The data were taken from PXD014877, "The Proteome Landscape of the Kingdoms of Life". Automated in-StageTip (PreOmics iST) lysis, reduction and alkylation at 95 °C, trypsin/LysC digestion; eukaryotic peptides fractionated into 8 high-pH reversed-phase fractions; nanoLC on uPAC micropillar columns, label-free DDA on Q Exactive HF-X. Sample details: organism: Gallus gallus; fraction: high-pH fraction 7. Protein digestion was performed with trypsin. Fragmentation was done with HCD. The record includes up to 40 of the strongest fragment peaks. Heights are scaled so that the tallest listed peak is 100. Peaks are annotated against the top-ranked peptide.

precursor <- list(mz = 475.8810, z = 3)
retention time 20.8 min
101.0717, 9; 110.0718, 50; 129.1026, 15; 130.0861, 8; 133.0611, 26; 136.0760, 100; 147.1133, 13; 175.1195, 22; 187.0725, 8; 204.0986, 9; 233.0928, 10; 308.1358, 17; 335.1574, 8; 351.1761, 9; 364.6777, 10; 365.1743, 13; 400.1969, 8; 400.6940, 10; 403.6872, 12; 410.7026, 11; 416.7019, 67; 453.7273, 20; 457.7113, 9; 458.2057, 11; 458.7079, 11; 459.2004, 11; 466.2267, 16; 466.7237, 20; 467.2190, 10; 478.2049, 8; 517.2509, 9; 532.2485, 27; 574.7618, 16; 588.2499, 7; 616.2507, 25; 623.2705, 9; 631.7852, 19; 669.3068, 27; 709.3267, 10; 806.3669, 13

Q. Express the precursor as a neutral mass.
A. 1424.621 Da; that is (m/z − 1.00728) times 3.

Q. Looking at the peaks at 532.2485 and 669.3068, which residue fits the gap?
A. The two peaks differ by 137.0583; this matches histidine (H), residue mass 137.0589.

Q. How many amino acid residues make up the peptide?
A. A total of 13 residues.

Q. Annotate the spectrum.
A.
m/z 101.0717: imm(Q)
m/z 110.0718: imm(H)
m/z 136.0760: imm(Y)
m/z 175.1195: y1
m/z 187.0725: internal GE
m/z 335.1574: y7^2+
m/z 403.6872: y8^2+
m/z 458.7079: y9-H2O^2+
m/z 459.2004: y9-NH3^2+
m/z 517.2509: y10^2+
m/z 532.2485: y6
m/z 574.7618: y11^2+
m/z 623.2705: y12-NH3^2+
m/z 631.7852: y12^2+
m/z 669.3068: y7
m/z 806.3669: y8

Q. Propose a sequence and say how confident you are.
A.
* YNDVQHHGEGGGR (high, 99%)

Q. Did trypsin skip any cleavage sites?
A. It has none.

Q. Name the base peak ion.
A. m/z 136.0760 is assigned as imm(Y), that is, the immonium ion of tyrosine.

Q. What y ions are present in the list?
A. y1, y6, y7, y8, y10, y11 and y12.

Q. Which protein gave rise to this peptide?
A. ATP-dependent RNA helicase DDX42 (DDX42, Q5F485, Gallus gallus), residues 850 to 862.